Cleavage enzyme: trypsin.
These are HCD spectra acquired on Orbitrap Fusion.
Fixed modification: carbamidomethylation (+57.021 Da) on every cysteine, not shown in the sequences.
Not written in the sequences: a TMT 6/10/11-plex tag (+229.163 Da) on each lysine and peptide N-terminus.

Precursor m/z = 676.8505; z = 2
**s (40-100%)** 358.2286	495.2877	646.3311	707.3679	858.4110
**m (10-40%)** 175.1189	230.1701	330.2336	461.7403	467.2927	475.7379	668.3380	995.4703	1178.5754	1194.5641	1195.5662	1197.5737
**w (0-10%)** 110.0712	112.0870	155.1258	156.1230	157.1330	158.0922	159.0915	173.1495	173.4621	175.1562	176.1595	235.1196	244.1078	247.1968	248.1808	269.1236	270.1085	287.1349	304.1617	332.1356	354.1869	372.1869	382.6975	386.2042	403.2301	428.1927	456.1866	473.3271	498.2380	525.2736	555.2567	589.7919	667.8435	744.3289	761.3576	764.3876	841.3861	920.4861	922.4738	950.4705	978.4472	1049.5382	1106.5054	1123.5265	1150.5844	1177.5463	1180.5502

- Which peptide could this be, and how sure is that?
  QHPDGWVER, 0.99

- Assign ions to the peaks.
  - 110.0712: immonium H
- 112.0870: immonium R-NH3
- 158.0922: y_1-NH3
- 159.0915: immonium W
- 175.1189: y_1
- 230.1701: cleaved tag
- 235.1196: internal HP
- 244.1078: internal GW
- 270.1085: internal PDG
- 287.1349: y_2-NH3
- 304.1617: y_2
- 330.2336: a_1
- 354.1869: b_4++
- 358.2286: b_1
- 382.6975: b_5++
- 386.2042: y_3-NH3
- 403.2301: y_3
- 456.1866: internal PDGW
- 467.2927: a_2
- 475.7379: b_6++
- 495.2877: b_2
- 498.2380: y_8++
- 525.2736: b_7++
- 555.2567: internal PDGWV
- 589.7919: b_8++
- 646.3311: y_5
- 667.8435: prec-H2O++
- 668.3380: prec-NH3++
- 707.3679: b_4
- 744.3289: y_6-NH3
- 761.3576: y_6
- 764.3876: b_5
- 841.3861: y_7-NH3
- 858.4110: y_7
- 922.4738: a_6
- 950.4705: b_6
- 978.4472: y_8-NH3
- 995.4703: y_8
- 1049.5382: b_7
- 1150.5844: a_8
- 1178.5754: b_8

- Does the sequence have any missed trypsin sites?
  No site was missed.

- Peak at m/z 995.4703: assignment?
  For m/z 995.4703, the assignment is y_8: the last 8 residues (HPDGWVER), charge 1+.

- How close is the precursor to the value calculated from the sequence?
  The calculated m/z comes out at 676.8491, for an error of +2.1 ppm.

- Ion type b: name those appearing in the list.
  b1, b2, b4, b5, b6, b7 and b8.